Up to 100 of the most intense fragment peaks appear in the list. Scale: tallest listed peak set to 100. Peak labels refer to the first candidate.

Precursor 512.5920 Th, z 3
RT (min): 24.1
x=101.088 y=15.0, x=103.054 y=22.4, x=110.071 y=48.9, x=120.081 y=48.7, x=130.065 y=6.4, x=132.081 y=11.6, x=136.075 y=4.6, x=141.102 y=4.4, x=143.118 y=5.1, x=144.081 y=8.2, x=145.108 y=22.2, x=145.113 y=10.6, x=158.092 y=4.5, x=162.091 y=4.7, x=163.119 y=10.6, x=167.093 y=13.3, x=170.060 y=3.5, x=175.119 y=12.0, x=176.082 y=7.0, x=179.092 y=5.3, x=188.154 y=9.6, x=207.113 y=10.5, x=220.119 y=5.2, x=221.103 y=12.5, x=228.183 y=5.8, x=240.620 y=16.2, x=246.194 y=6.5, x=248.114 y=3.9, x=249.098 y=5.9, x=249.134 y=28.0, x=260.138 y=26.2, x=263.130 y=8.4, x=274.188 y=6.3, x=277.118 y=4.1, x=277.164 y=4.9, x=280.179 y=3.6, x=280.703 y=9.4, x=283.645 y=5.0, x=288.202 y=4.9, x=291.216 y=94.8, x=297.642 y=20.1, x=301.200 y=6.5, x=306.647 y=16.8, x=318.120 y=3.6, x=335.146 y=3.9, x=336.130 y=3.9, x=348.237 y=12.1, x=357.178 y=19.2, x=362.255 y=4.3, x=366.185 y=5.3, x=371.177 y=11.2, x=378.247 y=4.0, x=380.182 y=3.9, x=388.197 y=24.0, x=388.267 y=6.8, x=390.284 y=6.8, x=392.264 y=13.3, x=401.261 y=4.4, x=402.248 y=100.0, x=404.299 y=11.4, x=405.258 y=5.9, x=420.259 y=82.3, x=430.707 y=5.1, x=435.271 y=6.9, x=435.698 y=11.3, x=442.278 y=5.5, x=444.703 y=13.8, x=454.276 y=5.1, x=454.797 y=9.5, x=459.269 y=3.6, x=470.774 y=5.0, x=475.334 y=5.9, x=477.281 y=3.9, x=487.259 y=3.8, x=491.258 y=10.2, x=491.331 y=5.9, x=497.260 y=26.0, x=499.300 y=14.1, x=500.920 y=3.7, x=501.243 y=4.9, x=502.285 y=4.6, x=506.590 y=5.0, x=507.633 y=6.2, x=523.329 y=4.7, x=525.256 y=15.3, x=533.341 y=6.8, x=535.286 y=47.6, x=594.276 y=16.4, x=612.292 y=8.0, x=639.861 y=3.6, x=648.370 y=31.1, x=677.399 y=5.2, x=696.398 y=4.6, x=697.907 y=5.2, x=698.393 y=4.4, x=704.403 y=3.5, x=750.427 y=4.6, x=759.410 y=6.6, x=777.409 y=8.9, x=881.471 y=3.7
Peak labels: 110.071 imm H; 120.081 imm F; 260.138 b1; 263.130 b3++; 274.188 y1-NH3; 277.118 internal FE; 291.216 y1; 297.642 b4-H2O++; 306.647 b4++; 371.177 b5-H2O++; 380.182 b5++; 388.197 b2; 402.248 y2-H2O; 420.259 y2; 435.698 b6-H2O++; 444.703 b6++; 497.260 a3; 501.243 b7++; 506.590 precursor-H2O+++; 525.256 b3; 535.286 y3; 594.276 b4-H2O; 612.292 b4; 648.370 y4; 759.410 y5-H2O; 777.409 y5
Best match: (itraq4)-DQHSFELDEK(itraq4)
Probability correct: 99%
PTMs: an iTRAQ 4-plex tag on the N-terminus and an iTRAQ 4-plex tag on K10 | Molecular formula: C61[13C]6H102N16[15N]2O23 | Intensity explained: 55% | Backbone bonds with an ion: 9 of 9 | From protein: Atlastin-3 (ATL3, Q6DD88) | Protein's organism: Homo sapiens | Precursor neutral mass: 1534.754 Da

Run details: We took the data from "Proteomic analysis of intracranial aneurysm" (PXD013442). The origin of the sample is Homo sapiens. The sample: material: brain vessel tissue; groups in itraq mix: control and three intracranial aneurysm subgroups (pooled). Proteins were cut into peptides with trypsin. MS2 spectra: HCD, acquired on LTQ Orbitrap.